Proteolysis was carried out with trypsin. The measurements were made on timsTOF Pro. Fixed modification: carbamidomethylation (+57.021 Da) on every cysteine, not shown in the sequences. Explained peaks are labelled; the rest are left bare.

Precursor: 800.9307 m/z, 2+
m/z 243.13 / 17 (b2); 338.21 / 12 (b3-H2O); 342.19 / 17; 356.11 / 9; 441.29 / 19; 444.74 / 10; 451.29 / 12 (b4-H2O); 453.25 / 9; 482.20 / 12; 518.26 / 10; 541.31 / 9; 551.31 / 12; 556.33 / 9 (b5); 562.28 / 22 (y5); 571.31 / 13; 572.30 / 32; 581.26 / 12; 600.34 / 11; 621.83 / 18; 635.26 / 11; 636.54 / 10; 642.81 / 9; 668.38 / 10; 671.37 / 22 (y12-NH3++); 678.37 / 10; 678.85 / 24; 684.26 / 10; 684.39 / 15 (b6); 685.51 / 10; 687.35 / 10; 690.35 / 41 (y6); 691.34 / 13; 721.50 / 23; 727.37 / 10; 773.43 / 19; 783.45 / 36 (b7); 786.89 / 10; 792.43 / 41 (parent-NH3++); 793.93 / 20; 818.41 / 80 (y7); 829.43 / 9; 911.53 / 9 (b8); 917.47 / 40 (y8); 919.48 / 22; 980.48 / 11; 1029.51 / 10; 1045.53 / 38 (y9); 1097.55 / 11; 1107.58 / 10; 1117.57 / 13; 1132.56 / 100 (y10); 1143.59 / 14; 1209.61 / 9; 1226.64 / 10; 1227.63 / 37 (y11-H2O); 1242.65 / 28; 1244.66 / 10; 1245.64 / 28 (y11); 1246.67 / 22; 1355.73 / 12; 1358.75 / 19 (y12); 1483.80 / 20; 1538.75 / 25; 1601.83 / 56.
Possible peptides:
1. ELLISQVQQSNVSR 0.99
Mods: none
Formula: C67H117N21O24
Theoretical neutral mass: 1599.8580 Da
Mass error: -7.0 ppm
Intensity explained: 46%
Backbone bonds with an ion: 8 of 13
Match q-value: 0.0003
Precursor neutral mass: 1599.847 Da
Order taken from the database: E1-L2, S10-R14